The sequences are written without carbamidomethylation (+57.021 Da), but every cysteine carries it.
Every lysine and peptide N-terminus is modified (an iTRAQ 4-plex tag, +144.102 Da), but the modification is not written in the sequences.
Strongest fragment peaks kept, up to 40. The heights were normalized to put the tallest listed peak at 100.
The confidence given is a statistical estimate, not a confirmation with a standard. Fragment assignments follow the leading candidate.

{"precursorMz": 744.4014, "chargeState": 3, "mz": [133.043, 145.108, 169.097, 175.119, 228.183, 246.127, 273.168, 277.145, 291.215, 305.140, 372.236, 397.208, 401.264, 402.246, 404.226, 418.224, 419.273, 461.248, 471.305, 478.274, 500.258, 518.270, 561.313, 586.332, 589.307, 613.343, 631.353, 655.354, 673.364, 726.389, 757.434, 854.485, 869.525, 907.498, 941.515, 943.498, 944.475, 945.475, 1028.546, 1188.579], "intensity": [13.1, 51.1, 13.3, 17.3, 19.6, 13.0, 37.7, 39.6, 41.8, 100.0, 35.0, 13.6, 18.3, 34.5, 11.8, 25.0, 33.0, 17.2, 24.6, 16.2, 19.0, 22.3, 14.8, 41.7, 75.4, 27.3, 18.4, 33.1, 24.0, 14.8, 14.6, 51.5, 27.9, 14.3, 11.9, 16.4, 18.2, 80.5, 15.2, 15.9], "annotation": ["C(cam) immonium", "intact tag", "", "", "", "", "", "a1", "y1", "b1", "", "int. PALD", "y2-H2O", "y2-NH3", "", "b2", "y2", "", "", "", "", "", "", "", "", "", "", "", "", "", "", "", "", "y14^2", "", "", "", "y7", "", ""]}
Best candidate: CIPALDSLKPANEDQK (90%)
Mods: only the fixed ones; Calculated mass: 2230.1993 Da; Precursor error: -7.6 ppm; Taxon: Mus musculus; Observed mass: 2230.182 Da

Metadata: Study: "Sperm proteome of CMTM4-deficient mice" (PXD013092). Species: Mus musculus. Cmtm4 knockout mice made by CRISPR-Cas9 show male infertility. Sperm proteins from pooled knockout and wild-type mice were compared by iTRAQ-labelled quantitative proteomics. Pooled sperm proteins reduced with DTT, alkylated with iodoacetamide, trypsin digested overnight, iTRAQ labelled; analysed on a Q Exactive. Recorded for this sample: material: sperm; itraq mix: Cmtm4 knockout and wild type. Protease for the digest: trypsin. MS instrument: Q Exactive.